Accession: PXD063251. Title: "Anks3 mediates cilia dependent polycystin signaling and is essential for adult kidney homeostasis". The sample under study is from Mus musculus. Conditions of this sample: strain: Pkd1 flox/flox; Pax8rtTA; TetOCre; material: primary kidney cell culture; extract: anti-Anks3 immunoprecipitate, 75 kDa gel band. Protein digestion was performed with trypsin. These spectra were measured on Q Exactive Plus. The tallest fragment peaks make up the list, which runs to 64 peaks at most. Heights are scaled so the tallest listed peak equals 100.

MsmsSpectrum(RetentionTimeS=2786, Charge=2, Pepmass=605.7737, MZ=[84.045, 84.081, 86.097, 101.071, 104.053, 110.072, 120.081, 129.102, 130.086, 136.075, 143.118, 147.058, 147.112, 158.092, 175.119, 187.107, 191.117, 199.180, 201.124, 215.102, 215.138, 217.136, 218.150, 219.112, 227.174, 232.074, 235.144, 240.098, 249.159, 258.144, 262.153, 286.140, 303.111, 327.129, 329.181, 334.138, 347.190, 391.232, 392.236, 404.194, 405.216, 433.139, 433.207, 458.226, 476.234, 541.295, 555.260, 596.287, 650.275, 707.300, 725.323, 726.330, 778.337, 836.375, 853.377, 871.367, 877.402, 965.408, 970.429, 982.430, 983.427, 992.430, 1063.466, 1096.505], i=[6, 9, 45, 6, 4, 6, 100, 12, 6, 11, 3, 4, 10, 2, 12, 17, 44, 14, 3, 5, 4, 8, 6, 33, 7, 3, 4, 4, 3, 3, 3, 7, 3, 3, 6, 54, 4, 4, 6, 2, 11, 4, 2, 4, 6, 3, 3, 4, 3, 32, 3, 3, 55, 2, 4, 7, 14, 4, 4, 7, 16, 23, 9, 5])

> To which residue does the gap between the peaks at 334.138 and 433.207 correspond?
Difference 99.069, in line with valine (V) (residue mass 99.068).

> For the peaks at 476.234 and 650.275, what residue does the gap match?
Difference 174.041, in line with cysteine (C) with propionamide (residue mass 174.046).

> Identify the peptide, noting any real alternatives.
FADVAGC(+71.04)EEAK
Probability correct: 90%

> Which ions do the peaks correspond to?
* 84.045 = imm(E-H2O)
* 84.081 = imm(K-NH3)
* 120.081 = imm(F)
* 129.102 = y_1-H2O+
* 130.086 = y_1-NH3+
* 147.112 = y_1+
* 187.107 = int(DV-CO)
* 191.117 = a_2+
* 201.124 = y_2-NH3+
* 215.102 = int(DV)
* 218.150 = y_2+
* 219.112 = b_2+
* 232.074 = int(GC(+71.04))
* 286.140 = int(ADV)
* 303.111 = int(AGC(+71.04))
* 329.181 = y_3-H2O+
* 334.138 = b_3+
* 347.190 = y_3+
* 433.139 = int(C(+71.04)EE)
* 433.207 = b_4+
* 458.226 = y_4-H2O+
* 476.234 = y_4+
* 650.275 = y_5+
* 707.300 = y_6+
* 778.337 = y_7+
* 877.402 = y_8+
* 992.430 = y_9+
* 1063.466 = y_10+

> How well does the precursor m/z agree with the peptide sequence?
The m/z calculates to 605.7741, so the error is -0.6 ppm.

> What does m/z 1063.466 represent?
m/z 1063.466 is assigned as y_10+, that is, the last 10 residues (ADVAGCEEAK), charge 1+.

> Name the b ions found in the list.
b2, b3 and b4.